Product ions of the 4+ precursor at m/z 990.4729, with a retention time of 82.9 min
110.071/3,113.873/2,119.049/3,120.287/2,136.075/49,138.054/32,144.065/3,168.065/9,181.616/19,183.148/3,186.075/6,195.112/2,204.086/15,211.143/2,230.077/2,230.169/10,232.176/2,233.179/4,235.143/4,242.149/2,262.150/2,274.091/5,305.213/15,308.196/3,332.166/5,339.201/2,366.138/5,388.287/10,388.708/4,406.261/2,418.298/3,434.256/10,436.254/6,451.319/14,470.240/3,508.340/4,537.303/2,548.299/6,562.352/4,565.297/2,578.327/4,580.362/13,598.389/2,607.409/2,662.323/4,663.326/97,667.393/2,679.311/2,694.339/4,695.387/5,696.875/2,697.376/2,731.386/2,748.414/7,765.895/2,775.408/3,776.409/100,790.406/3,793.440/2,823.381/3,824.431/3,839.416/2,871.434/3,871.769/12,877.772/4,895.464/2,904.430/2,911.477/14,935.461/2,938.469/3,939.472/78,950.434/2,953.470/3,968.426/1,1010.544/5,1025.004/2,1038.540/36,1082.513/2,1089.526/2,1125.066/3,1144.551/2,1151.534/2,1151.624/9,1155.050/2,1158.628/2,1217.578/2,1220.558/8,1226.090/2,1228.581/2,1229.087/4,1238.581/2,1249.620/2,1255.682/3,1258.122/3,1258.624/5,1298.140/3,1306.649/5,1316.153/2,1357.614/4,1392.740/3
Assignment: [TMTpro]-ENDLYVLPPLQEEEK[TMTpro]HS[Phospho]S[Phospho]EEEDEK[TMTpro]
Confidence: very high, 99%
Modifications: a TMTpro tag on the N-terminus, a TMTpro tag on K15, phosphorylation on S17, phosphorylation on S18 and a TMTpro tag on K24
Formula: C147[13C]21H265N33[15N]6O65P2
Calculated monoisotopic mass: 3957.8632 Da
Mass error: -0.2 ppm
Share of listed intensity explained: 64%
Neutral mass: 3957.862 Da
Interpreted peaks: 110.071 (immonium H), 136.075 (immonium Y), 183.148 (internal LP-CO), 195.112 (internal PP), 211.143 (internal LP), 230.077 (internal ND), 242.149 (internal LQ), 305.213 (whole tag), 308.196 (internal LPP), 339.201 (internal PLQ), 406.261 (a1), 434.256 (b1), 436.254 (internal PPLQ), 451.319 (y1), 548.299 (b2), 562.352 (y2-H2O), 565.297 (internal PPLQE), 580.362 (y2), 663.326 (b3), 694.339 (internal PPLQEE), 695.387 (y3), 748.414 (a4), 776.409 (b4), 824.431 (y4), 911.477 (a5), 935.461 (y5-H2O), 939.472 (b5), 953.470 (y5), 1010.544 (a6), 1038.540 (b6), 1082.513 (y6), 1151.534 (y7-H3PO4), 1151.624 (b7)

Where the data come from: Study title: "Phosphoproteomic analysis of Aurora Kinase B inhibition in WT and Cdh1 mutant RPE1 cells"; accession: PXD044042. The sample derives from Homo sapiens. Urea lysis, reduction/alkylation, LysC/trypsin digestion, TMT16 labelling, pooling, Fe-NTA phosphopeptide enrichment, StageTip desalting; hrMS2 on Orbitrap Eclipse (flow-through fractionated by basic reverse phase for RTS-SPS-MS3). Sample conditions: strain: RPE1; material: cells; tmt mix: wild type and Cdh1 mutant, barasertib and untreated. For digestion, trypsin was used. Acquisition: HCD on Orbitrap Eclipse.